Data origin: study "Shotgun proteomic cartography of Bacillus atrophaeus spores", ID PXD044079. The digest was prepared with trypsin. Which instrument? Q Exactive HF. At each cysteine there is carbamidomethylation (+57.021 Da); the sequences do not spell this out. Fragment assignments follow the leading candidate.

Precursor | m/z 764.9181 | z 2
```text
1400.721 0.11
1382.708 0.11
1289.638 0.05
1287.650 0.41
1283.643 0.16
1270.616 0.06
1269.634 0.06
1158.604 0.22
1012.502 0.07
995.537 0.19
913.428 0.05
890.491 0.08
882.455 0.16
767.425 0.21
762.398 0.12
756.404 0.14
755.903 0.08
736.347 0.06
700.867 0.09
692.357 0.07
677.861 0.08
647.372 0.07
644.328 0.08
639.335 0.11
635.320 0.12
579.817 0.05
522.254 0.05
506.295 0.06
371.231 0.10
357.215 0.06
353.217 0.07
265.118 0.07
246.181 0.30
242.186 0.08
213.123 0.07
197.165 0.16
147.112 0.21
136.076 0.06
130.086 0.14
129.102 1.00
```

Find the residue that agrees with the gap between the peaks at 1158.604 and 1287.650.
The residue mass of glutamate (E) is 129.043, which matches the gap of 129.046.

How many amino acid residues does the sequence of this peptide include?
Its length is 12 residues.

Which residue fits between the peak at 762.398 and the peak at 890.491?
gap=128.093; residue=lysine (K); residue mass=128.095

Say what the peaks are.
y1-H2O: 129.102
y1-NH3: 130.086
Imm-Y: 136.076
y1: 147.112
b2: 242.186
y2: 246.181
int TY: 265.118
b3-H2O: 353.217
y3-H2O: 357.215
b3: 371.231
int KTYE: 522.254
y9 2+: 579.817
y10-H2O 2+: 635.320
y5: 639.335
y10 2+: 644.328
b5: 647.372
y11-NH3 2+: 692.357
y11 2+: 700.867
precursor-H2O 2+: 755.903
precursor-NH3 2+: 756.404
b6: 762.398
y6: 767.425
y7: 882.455
b7: 890.491
y8: 995.537
y9: 1158.604
y10-H2O: 1269.634
y10-NH3: 1270.616
b10: 1283.643
y10: 1287.650
b11: 1382.708
y11: 1400.721

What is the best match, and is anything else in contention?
{"KIEYLDKTYEVK": "almost certain, 99%"}

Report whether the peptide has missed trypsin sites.
Missed cleavages: 2; C-terminal to K1 and K7.

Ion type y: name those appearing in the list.
y1, y2, y5, y6, y7, y8, y9, y10 and y11.

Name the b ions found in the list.
b2, b3, b5, b6, b7, b10 and b11.

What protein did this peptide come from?
Iron hydroxamate-binding lipoprotein (BATR1942_19455, A0ABM5M3R6), residues 40 to 51.